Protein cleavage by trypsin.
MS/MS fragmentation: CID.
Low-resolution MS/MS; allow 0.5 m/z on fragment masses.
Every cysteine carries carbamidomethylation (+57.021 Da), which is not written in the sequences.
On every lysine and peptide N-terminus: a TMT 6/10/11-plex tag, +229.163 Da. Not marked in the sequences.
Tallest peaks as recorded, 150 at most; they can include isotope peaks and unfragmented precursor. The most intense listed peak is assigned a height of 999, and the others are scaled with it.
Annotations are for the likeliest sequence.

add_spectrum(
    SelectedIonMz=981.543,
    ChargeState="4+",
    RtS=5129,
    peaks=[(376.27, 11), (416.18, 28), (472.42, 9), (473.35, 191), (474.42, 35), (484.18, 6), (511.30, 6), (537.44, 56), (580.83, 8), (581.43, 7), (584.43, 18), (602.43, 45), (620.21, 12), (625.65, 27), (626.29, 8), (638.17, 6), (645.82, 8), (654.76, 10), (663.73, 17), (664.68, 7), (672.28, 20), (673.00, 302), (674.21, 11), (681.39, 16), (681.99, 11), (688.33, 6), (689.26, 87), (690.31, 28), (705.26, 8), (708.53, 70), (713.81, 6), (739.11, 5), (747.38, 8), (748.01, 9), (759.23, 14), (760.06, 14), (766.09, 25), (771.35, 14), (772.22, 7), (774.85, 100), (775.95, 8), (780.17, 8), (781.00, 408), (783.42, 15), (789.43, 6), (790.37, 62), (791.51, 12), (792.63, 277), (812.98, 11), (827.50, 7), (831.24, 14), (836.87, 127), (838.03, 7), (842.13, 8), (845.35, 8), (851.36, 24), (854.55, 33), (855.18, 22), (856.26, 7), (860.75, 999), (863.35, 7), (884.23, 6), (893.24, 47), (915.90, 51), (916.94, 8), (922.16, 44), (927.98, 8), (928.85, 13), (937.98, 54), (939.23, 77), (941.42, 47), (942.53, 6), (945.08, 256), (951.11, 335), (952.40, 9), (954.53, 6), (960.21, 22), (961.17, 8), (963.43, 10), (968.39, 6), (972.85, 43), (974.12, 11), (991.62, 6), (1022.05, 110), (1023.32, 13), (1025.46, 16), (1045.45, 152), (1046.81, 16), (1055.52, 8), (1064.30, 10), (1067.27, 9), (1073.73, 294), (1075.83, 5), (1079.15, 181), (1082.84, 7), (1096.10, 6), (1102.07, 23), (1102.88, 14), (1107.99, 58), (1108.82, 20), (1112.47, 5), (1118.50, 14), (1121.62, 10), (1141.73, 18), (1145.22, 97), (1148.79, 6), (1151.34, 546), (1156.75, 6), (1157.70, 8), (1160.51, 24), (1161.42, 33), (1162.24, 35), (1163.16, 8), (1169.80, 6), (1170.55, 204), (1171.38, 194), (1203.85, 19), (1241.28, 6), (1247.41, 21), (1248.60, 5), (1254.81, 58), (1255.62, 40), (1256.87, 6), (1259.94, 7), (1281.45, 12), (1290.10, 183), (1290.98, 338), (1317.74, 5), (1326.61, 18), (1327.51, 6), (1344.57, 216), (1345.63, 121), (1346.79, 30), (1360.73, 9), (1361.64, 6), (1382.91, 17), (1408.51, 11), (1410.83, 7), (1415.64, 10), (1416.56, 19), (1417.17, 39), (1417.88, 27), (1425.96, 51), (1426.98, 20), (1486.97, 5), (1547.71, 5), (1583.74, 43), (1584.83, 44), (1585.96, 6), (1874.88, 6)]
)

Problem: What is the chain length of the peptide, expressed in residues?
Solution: The peptide is 32 residues long.

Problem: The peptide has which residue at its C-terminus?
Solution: K (lysine).

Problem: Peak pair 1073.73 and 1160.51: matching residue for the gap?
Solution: The residue matching the gap of 86.78 is serine (S), residue mass 87.03.

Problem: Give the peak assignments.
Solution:
- y2, 473.35
- y4, 689.26
- y5, 790.37
- y8, 1073.73
- y8 2+, 537.44
- y9, 1160.51
- y10, 1247.41
- y11, 1344.57
- y11 2+, 673.00
- y14, 1583.74
- y14 2+, 792.63
- b2, 416.18
- b13 2+, 937.98
- b15 2+, 1022.05
- b18 2+, 1170.55
- b18 3+, 781.00
- b20 2+, 1254.81
- b20 3+, 836.87
- b21 2+, 1290.10
- b21 3+, 860.75
- b24 2+, 1425.96
- b24 3+, 951.11
- b27 3+, 1045.45
- b28 3+, 1079.15
- b30 3+, 1151.34
- y4-NH3, 672.28
- b18-H2O 3+, 774.85
- b24-H2O 3+, 945.08
- y2 iso1, 474.42
- y4 iso1, 690.31
- y5 iso1, 791.51
- y10 iso1, 1248.60
- y11 iso1, 1345.63
- y14 iso1, 1584.83

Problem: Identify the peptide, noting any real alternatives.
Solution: ADPVLLNNHSNLKPAPTVPAAPSSPDATSEPK
Match confidence: confident, 99%

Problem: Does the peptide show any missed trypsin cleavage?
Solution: Count: 0.

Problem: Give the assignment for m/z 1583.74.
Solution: The signal at m/z 1583.74 corresponds to y14, namely the last 14 residues (PAAPSSPDATSEPK), charge 1+.